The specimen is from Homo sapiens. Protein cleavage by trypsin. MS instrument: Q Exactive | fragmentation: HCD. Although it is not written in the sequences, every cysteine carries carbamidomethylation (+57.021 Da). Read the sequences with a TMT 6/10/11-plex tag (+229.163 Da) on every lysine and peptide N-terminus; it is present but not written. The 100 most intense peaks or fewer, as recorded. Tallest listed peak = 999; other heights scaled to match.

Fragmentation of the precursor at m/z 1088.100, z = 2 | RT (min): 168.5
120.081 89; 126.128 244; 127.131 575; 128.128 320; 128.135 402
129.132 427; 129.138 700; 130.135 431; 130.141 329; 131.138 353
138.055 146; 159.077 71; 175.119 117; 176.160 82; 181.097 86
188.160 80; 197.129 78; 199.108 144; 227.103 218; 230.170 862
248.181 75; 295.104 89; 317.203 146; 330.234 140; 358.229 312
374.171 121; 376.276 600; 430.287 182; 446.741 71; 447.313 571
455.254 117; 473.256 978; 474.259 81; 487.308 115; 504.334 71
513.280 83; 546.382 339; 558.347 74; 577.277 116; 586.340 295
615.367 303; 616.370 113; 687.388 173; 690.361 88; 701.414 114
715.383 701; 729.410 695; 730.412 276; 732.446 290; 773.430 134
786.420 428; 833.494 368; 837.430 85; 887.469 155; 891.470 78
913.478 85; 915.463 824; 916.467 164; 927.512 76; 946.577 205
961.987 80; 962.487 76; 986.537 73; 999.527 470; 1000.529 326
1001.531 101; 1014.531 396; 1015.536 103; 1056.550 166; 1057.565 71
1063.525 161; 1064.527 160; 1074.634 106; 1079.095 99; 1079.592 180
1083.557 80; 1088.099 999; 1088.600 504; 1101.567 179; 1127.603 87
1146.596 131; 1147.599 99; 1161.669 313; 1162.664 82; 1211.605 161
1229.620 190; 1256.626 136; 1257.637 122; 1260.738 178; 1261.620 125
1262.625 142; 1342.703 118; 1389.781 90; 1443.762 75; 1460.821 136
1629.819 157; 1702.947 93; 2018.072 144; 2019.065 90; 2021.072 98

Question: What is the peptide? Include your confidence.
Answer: QDLEAEVSQLTGEVAK, confident

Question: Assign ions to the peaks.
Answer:
reporter 126.128
reporter 127.131
reporter 128.128
reporter 128.135
reporter 129.132
reporter 129.138
reporter 130.135
reporter 130.141
reporter 131.138
int TG 159.077
intact tag 230.170
a1 330.234
b1 358.229
y1 376.276
y2-NH3 430.287
y2 447.313
b2 473.256
b2 isotope 474.259
y3 546.382
a3 558.347
b3 586.340
a4 687.388
b4 715.383
y5 732.446
b5 786.420
y6 833.494
a6 887.469
b6 915.463
b6 isotope 916.467
y7 946.577
a7 986.537
b7 1014.531
b7 isotope 1015.536
y8 1074.634
precursor-H2O^2 1079.095
precursor-NH3^2 1079.592
b8-H2O 1083.557
precursor^2 1088.099
precursor^2 isotope 1088.600
b8 1101.567
y9 1161.669
y9 isotope 1162.664
b9-H2O 1211.605
b9 1229.620
y10 1260.738
b10 1342.703
y11 1389.781
b11 1443.762
y12 1460.821
b13 1629.819
y14 1702.947

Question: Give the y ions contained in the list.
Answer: y1, y2, y3, y5, y6, y7, y8, y9, y10, y11, y12 and y14.

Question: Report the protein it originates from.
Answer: Protein diaphanous homolog 1 (DIAPH1, O60610), residues 535 to 550.